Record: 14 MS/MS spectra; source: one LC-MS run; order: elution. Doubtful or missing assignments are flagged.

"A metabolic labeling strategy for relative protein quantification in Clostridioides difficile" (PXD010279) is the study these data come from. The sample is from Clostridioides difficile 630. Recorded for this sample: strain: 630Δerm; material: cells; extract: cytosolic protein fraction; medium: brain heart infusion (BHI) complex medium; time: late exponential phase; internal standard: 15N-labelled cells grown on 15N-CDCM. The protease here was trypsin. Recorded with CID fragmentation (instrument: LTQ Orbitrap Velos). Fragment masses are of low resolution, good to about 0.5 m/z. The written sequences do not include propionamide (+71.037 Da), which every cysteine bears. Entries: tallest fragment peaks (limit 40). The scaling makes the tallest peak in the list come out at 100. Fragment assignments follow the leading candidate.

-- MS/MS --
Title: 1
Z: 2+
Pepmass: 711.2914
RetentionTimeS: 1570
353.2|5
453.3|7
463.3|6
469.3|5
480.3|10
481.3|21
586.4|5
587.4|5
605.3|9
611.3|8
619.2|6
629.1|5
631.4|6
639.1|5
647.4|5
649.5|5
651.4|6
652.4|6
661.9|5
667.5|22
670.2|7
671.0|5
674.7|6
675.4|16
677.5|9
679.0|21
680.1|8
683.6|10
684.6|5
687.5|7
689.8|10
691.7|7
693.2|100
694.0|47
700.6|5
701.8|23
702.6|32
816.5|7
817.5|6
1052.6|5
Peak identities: -
Suggested sequence: none found

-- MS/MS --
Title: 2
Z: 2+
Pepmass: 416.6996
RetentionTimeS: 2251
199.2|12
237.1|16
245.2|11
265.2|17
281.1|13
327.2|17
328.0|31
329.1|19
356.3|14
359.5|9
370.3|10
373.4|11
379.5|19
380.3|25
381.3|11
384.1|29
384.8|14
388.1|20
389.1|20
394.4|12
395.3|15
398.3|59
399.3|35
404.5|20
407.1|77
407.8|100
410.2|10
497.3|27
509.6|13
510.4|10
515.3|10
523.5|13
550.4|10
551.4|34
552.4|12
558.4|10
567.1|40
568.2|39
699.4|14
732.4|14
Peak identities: -
Suggested sequence: not identified

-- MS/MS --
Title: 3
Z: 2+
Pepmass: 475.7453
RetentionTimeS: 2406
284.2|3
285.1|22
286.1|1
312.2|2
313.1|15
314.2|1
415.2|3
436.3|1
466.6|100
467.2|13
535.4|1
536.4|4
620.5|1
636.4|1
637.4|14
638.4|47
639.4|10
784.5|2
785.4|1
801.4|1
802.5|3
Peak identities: -
Suggested sequence: no confident match

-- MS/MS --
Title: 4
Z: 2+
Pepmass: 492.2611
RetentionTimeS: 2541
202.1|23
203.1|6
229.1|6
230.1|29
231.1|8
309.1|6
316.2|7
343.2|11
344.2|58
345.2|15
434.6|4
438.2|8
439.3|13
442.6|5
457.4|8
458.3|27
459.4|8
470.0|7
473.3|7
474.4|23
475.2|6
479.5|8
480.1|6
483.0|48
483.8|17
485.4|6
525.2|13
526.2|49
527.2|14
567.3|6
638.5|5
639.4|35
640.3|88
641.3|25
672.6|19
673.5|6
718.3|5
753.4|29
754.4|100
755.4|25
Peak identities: -
Suggested sequence: no peptide assigned

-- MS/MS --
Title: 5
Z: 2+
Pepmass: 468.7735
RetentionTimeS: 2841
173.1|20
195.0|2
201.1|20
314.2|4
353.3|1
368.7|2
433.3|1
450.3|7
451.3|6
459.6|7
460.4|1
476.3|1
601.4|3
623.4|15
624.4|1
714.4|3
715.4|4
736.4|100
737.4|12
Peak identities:
- 623.4: y(5)
- 736.4: y(6) +L
- 201.1: b(2) +TV
- 314.2: b(3) +L
- 173.1: a(2)
- 624.4: y(5) isotope
- 737.4: y(6) isotope
Suggested sequence: TVLFETVK, probability 0.90
Taxon: Clostridioides difficile
Order not shown by the fragments: T1-V2, F4-K8

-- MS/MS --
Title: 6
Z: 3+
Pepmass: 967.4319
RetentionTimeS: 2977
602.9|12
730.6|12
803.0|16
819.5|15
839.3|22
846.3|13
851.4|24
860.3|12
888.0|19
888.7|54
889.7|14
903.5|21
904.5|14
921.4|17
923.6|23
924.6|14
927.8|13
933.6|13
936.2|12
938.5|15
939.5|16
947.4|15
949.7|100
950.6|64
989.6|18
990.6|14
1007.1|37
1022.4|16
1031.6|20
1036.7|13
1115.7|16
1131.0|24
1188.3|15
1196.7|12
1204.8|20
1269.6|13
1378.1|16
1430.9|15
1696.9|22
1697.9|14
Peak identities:
- 888.7: y(9)
- 989.6: y(10) +T
- 1204.8: y(12) +SQ
- 602.9: y(12)++
- 1430.9: y(14) +II
- 803.0: y(15)++ +C
- 860.3: y(16)++ +N
- 1031.6: y(19)++ +VDE
- 1196.7: y(22)++ +NSE
- 839.3: b(7)
- 938.5: b(8) +V
- 1696.9: b(14)
- 1007.1: b(17)++ +SQT
- 921.4: b(8)-NH3
- 889.7: y(9) isotope
- 990.6: y(10) isotope
- 1697.9: b(14) isotope
Suggested sequence: SEEYNSEVDENCIISQTPEGGSTNVK, probability 0.90
Taxon: Clostridioides difficile
Order not shown by the fragments: S1-Y4, N5-E7, D9-E10, S15-Q16, P18-K26

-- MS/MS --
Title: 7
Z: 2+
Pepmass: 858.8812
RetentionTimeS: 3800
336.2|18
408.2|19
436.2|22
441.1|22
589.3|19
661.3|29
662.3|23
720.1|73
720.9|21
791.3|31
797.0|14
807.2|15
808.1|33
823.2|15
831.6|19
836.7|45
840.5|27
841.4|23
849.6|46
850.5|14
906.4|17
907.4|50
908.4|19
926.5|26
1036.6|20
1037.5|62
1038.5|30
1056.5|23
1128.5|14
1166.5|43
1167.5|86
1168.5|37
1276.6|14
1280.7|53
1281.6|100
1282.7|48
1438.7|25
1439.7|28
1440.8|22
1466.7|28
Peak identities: -
Suggested sequence: no peptide assigned

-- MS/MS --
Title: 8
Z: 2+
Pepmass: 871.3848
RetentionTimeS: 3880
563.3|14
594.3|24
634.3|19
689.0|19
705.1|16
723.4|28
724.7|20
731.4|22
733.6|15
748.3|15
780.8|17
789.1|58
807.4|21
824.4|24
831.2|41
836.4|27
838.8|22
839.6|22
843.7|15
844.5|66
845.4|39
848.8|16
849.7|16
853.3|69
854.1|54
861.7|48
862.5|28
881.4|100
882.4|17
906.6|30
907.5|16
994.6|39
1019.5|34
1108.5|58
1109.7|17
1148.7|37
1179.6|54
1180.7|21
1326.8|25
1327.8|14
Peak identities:
- 594.3: y(6)
- 723.4: y(7) +E
- 824.4: y(8) +T
- 881.4: y(9) +G
- 994.6: y(10) +L
- 1108.5: y(11) +N
- 1179.6: y(12) +A
- 1326.8: y(13) +F
- 563.3: b(5)
- 634.3: b(6) +A
- 748.3: b(7) +N
- 1019.5: b(10) +LGT
- 1148.7: b(11) +E
- 807.4: y(8)-NH3
- 731.4: b(7)-NH3
- 882.4: y(9) isotope
- 1109.7: y(11) isotope
- 1180.7: y(12) isotope
- 1327.8: y(13) isotope
Suggested sequence: GGDWFANLGTEDSSGTK, probability 0.99
Taxon: Clostridioides difficile
Order not shown by the fragments: G1-W4, D12-K17

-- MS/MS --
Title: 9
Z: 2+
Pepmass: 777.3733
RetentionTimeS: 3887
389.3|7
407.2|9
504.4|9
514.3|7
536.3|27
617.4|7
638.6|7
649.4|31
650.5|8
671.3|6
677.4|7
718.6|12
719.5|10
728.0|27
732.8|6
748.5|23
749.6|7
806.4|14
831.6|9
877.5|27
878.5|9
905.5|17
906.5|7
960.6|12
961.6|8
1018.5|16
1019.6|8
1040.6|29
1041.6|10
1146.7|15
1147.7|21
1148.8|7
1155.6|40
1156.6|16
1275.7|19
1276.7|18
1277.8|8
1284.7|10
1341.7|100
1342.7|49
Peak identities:
- 407.2: y(3) +EMK
- 536.3: y(4) +E
- 649.4: y(5) +L
- 748.5: y(6) +V
- 877.5: y(7) +E
- 1040.6: y(8) +Y
- 1155.6: y(9) +D
- 1284.7: y(10) +E
- 1341.7: y(11) +G
- 671.3: y(11)++
- 728.0: y(12)++ +L
- 514.3: b(5)
- 677.4: b(6) +Y
- 806.4: b(7) +E
- 905.5: b(8) +V
- 1018.5: b(9) +L
- 1147.7: b(10) +E
- 1276.7: b(11) +E
- 389.3: y(3)-H2O
- 650.5: y(5) isotope
- 749.6: y(6) isotope
- 878.5: y(7) isotope
- 906.5: b(8) isotope
- 1019.6: b(9) isotope
- 1041.6: y(8) isotope
- 1148.8: b(10) isotope
- 1156.6: y(9) isotope
- 1277.8: b(11) isotope
- 1342.7: y(11) isotope
Suggested sequence: VLGEDYEVLEEMK, probability 0.99
Taxon: Clostridioides difficile
Order not shown by the fragments: M12-K13

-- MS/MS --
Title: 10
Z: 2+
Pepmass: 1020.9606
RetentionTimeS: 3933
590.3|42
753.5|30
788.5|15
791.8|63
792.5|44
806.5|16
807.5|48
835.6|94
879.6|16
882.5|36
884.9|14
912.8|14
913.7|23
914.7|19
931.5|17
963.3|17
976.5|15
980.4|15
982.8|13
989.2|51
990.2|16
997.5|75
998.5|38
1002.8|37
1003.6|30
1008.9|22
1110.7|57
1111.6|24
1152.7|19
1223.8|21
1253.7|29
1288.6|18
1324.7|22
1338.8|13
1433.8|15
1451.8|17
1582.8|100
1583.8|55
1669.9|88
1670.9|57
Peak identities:
- 590.3: y(6)
- 753.5: y(7) +Y
- 882.5: y(8) +E
- 997.5: y(9) +D
- 1110.7: y(10) +I
- 1223.8: y(11) +I
- 1338.8: y(12) +D
- 1582.8: y(14) +PM[Oxidation]
- 791.8: y(14)++
- 1669.9: y(15) +S
- 835.6: y(15)++
- 884.9: y(16)++ +V
- 931.5: b(9)
- 1288.6: b(12) +IDE
- 1451.8: b(13) +Y
- 980.4: y(9)-NH3
- 1433.8: b(13)-H2O
- 998.5: y(9) isotope
- 1111.6: y(10) isotope
- 1583.8: y(14) isotope
- 1670.9: y(15) isotope
Suggested sequence: GNTVSPM[Oxidation]DIIDEYGADTAR, probability 0.99
Taxon: Clostridioides difficile
Order not shown by the fragments: G1-T3, P6-M7, G14-R19

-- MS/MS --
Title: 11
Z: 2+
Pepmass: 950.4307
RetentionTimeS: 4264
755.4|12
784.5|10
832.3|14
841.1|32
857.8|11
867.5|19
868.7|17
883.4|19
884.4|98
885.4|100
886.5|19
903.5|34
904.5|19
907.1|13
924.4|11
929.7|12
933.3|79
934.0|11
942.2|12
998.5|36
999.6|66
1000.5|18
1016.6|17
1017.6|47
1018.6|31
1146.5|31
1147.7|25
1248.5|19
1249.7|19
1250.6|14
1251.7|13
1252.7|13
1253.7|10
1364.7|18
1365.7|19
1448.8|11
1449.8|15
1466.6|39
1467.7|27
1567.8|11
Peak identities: -
Suggested sequence: unknown

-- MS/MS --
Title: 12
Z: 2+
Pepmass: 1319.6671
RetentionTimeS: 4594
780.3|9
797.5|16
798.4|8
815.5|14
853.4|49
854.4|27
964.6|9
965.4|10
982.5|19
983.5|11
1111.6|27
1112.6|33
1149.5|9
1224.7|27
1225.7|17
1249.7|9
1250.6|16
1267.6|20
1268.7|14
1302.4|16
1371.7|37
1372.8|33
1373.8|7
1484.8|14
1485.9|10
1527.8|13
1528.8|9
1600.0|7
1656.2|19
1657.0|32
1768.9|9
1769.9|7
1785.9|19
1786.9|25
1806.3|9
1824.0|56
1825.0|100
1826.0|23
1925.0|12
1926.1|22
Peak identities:
- 853.4: y(7)
- 982.5: y(8) +E
- 1111.6: y(9) +E
- 1224.7: y(10) +I
- 1371.7: y(11) +F
- 1484.8: y(12) +I
- 1824.0: y(16)
- 1925.0: y(17) +T
- 815.5: b(7)
- 983.5: b(9) +PA
- 1267.6: b(12) +GNI
- 1527.8: b(14) +FI
- 1657.0: b(15) +E
- 1785.9: b(16) +E
- 964.6: y(8)-H2O
- 797.5: b(7)-H2O
- 965.4: b(9)-H2O
- 1249.7: b(12)-H2O
- 1250.6: b(12)-NH3
- 1768.9: b(16)-NH3
- 854.4: y(7) isotope
- 1225.7: y(10) isotope
- 1268.7: b(12) isotope
- 1372.8: y(11) isotope
- 1485.9: y(12) isotope
- 1528.8: b(14) isotope
- 1769.9: b(16)-NH3 isotope
- 1786.9: b(16) isotope
Suggested sequence: ENVLEETPAGNIFIEEPGYYILK, probability 0.90
Taxon: Clostridioides difficile
Order not shown by the fragments: E1-E6, P8-A9, G10-N11, P17-K23

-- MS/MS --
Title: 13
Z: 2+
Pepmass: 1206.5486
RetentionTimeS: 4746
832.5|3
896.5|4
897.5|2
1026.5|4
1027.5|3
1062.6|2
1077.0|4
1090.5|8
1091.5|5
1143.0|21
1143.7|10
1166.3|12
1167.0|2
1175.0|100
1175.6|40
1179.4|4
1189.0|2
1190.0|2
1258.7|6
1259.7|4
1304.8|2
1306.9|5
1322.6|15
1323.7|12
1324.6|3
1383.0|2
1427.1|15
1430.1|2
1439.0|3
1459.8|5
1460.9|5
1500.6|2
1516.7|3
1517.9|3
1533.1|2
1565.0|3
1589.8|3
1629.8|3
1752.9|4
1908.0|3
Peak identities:
- 896.5: y(7)
- 1322.6: y(11)
- 1459.8: y(12) +H
- 1090.5: b(8)
- 1516.7: b(12)
- 1304.8: y(11)-H2O
- 1062.6: a(8)
- 897.5: y(7) isotope
- 1091.5: b(8) isotope
- 1323.7: y(11) isotope
- 1460.9: y(12) isotope
- 1517.9: b(12) isotope
Suggested sequence: IM[Oxidation]WTLYEHPDVDFQDLAM[Oxidation]R, probability 0.90
Taxon: Clostridioides difficile
Order not shown by the fragments: I1-E7, P9-D12, F13-R19

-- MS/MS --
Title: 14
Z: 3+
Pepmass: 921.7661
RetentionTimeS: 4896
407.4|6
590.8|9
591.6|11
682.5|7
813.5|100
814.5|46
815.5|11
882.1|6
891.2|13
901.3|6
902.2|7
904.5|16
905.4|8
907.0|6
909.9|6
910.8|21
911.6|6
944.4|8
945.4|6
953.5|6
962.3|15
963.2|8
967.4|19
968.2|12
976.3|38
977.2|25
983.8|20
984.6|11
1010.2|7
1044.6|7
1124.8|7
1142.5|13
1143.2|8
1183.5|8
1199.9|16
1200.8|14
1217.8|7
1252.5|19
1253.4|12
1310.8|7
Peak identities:
- 813.5: y(8)
- 407.4: y(8)++
- 983.8: y(10) +GL
- 1217.8: y(12) +SF
- 1142.5: y(21)++
- 944.4: b(8)
- 891.2: b(15)++
- 976.3: b(17)++ +GL
- 1124.8: b(20)++ +PAE
- 882.1: b(15)-H2O++
- 910.8: y(17)++ or b(16)-H2O++
- 967.4: b(17)-H2O++ or b(17)-NH3++
- 1252.5: b(23)++ or y(23)++
- 814.5: y(8) isotope
- 984.6: y(10) isotope
Suggested sequence: MEGYNVLHPM[Oxidation]GWDSFGLPAENAAIK, probability 0.80; or M[Oxidation]EGYNVLHPMGWDSFGLPAENAAIK, probability 0.10
Localization is not certain.
Taxon: Clostridioides difficile